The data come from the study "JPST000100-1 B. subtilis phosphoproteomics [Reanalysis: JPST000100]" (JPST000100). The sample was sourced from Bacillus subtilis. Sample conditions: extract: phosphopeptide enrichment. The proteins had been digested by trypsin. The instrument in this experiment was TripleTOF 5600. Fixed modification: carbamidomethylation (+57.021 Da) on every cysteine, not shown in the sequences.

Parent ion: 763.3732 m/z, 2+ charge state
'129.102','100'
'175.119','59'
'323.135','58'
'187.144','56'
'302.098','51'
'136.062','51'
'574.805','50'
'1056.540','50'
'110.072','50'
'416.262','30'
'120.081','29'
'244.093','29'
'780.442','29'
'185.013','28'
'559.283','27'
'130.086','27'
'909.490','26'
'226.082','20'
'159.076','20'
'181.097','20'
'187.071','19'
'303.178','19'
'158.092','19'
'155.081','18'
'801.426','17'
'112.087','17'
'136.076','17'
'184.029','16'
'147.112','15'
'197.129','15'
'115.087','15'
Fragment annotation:
immonium H	110.072
immonium R-17	112.087
immonium F	120.081
y1-17	158.092
y1	175.119
int. EGG-18	226.082
int. EGG	244.093
y3	303.178
b3-18	323.135
y4	416.262
y8	780.442
y9	909.490
Matches:
1. EPNEFEGGHILGAR 90%
Modifications: none | Chemical formula: C66H100N20O22 | Calculated mass: 1524.7321 Da | Mass error: -0.2 ppm | Explained intensity: 39% | Cleavages seen: 5 of 13 | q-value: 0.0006 | Protein match: Uncharacterized protein YqhL (yqhL, P54510) | Taxon: Bacillus subtilis | Measured neutral mass: 1524.732 Da